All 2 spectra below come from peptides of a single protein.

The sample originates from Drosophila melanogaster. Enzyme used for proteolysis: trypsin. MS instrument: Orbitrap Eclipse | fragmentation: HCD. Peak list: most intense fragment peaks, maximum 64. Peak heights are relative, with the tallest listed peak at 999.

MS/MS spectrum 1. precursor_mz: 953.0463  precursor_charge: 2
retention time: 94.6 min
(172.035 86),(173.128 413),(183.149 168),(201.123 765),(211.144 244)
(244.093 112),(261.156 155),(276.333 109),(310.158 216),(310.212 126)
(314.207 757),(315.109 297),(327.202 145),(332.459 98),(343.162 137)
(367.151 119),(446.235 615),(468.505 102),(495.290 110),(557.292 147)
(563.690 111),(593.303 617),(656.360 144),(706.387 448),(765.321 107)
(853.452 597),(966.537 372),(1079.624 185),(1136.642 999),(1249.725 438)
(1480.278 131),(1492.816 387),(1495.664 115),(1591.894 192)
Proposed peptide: SLIVNELGLLFLFGQNK 99%
Marked peaks: a2 at 173.128 | b2 at 201.123 | internal NE at 244.093 | y2 at 261.156 | b3 at 314.207 | internal IVN at 327.202 | internal VNE at 343.162 | y4 at 446.235 | y5 at 593.303 | b6 at 656.360 | y6 at 706.387 | y7 at 853.452 | y8 at 966.537 | y9 at 1079.624 | y10 at 1136.642 | y11 at 1249.725 | y13 at 1492.816 | y14 at 1591.894

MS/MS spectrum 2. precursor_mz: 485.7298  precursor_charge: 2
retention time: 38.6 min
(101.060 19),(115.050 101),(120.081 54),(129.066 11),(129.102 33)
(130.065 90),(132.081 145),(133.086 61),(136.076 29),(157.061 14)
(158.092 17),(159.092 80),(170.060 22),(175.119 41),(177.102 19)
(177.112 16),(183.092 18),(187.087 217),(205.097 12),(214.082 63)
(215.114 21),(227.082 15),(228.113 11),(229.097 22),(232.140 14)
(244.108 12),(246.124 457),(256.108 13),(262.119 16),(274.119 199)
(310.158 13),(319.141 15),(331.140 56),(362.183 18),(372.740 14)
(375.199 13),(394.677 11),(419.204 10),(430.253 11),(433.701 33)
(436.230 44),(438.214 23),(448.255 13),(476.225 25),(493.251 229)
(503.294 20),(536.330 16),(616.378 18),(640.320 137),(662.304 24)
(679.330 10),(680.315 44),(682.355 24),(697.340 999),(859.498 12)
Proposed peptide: SWGFGGFGR 99%
Marked peaks: internal GG at 115.050 | Imm-F at 120.081 | y1-NH3 at 158.092 | Imm-W at 159.092 | y1 at 175.119 | internal GF-CO at 177.102 | internal GF at 205.097 | y2-NH3 at 215.114 | y2 at 232.140 | internal WG at 244.108 | a2 at 246.124 | b2-H2O at 256.108 | internal GFG at 262.119 | b2 at 274.119 | internal GFGG at 319.141 | b3 at 331.140 | y3-NH3 at 362.183 | y4-NH3 at 419.204 | y8-NH3^2+ at 433.701 | y4 at 436.230 | y5-NH3 at 476.225 | y5 at 493.251 | y6 at 640.320 | y7-NH3 at 680.315 | y7 at 697.340

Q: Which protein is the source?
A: CG9135 protein (Dmel\CG9135, Q9VMI5).

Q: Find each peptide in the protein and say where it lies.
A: SWGFGGFGR (320-328), SLIVNELGLLFLFGQNK (363-379).

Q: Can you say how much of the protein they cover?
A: The peptides cover 26 of the 487 residues, i.e. 5%.